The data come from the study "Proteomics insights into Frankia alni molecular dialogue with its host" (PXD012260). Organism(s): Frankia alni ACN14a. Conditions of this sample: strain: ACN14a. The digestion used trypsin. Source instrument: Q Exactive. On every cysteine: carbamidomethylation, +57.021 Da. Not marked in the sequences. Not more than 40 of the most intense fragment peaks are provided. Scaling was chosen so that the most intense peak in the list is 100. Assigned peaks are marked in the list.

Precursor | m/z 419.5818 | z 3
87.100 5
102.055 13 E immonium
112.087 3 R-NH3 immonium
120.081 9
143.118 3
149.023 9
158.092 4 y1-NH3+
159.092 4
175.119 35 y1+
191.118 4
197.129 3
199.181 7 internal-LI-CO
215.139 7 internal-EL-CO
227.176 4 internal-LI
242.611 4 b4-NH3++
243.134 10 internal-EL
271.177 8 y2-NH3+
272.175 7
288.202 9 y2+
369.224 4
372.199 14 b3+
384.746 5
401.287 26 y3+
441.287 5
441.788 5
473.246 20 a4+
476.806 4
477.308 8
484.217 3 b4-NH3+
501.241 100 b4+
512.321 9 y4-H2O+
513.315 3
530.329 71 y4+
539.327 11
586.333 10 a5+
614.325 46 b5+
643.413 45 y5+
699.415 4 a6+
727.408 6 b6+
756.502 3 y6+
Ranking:
#1 RTNELIELLR (confidence 0.99)
Modifications: none
Molecular formula: C54H97N17O17
Calculated monoisotopic mass: 1255.7248 Da
Precursor error: -1.0 ppm
Intensity explained: 83%
Bond coverage: 7 of 9
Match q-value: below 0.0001
Measured neutral mass: 1255.724 Da